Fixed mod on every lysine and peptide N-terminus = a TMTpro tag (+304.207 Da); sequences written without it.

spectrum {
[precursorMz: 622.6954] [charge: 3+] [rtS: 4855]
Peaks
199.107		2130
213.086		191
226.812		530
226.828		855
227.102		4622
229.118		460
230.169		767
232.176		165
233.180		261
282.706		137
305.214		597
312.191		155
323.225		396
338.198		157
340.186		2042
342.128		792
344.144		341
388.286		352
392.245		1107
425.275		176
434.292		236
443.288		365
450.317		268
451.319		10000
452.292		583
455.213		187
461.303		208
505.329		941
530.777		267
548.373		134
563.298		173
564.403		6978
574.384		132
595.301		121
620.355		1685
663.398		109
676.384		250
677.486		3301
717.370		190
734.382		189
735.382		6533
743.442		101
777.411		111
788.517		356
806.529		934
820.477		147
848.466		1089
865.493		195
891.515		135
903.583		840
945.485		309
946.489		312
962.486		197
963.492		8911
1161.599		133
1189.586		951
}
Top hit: SLDDLDPELIK - 50%; SLDDLDPELLK - 50%
Precursor neutral mass: 1865.064 Da
Annotation (top candidate): 451.319 y1, 564.403 y2, 282.706 y2 2+, 677.486 y3, 806.529 y4, 903.583 y5, 452.292 y5 2+, 392.245 b1, 505.329 b2, 620.355 b3, 735.382 b4, 848.466 b5, 963.492 b6, 1189.586 b8, 434.292 y1-NH3, 788.517 y4-H2O, 443.288 y5-H2O 2+, 717.370 b4-H2O, 945.485 b6-H2O, 1161.599 a8, 199.107 PE-CO internal, 213.086 DP internal, 227.102 PE internal, 229.118 LD internal, 340.186 PEL internal, 342.128 DPE internal, 344.144 LDD internal, 455.213 LDPE internal, 305.214 cleaved tag, 946.489 b6-H2O iso1

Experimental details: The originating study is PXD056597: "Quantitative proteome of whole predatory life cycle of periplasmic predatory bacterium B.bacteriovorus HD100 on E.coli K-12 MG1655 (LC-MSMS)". The biological material was derived from Bdellovibrio bacteriovorus HD100. Experimental condition: strain: HD100 and K-12 MG1655; material: cell pellet; genotype: wild type; medium: Ca/HEPES buffer. Proteolysis: trypsin. Instrument = Orbitrap Fusion Lumos.